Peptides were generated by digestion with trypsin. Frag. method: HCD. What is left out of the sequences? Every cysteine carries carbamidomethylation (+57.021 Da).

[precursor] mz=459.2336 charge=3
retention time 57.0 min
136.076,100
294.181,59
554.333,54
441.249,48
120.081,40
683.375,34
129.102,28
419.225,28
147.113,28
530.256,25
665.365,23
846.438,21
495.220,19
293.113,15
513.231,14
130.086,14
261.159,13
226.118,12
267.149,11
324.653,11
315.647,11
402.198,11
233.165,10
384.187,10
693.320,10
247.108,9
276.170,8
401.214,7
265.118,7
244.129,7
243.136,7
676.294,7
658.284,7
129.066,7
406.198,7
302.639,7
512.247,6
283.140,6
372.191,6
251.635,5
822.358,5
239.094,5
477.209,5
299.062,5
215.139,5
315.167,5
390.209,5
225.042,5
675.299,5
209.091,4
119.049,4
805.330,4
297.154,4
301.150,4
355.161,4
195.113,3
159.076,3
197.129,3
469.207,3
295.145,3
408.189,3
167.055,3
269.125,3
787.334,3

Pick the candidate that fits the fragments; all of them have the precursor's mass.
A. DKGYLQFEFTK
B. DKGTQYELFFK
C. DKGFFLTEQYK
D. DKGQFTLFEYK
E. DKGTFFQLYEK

The answer is B. b and y ions matched in the spectrum: 3 for A, 12 for B, 3 for C, 3 for D and 4 for E.

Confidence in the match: very strong, 99%
Marked peaks: y1 at 147.113, y2 at 294.181, y3 at 441.249, y4 at 554.333, y5 at 683.375, y6 at 846.438, b2 at 244.129, b3 at 301.150, b4 at 402.198, b5 at 530.256, b6 at 693.320, b7 at 822.358, y1-H2O at 129.102, y1-NH3 at 130.086, y2-H2O at 276.170, y5-H2O at 665.365, b2-H2O at 226.118, b3-H2O at 283.140, b4-H2O at 384.187, b5-H2O at 512.247, b5-NH3 at 513.231, b6-NH3 at 676.294, b7-NH3 at 805.330, int GT at 159.076, int LF-CO at 233.165, int LF at 261.159, int YE-CO at 265.118, int FF-CO at 267.149, int YE at 293.113, int FF at 295.145, int YEL at 406.198, Imm-F at 120.081, Imm-Y at 136.076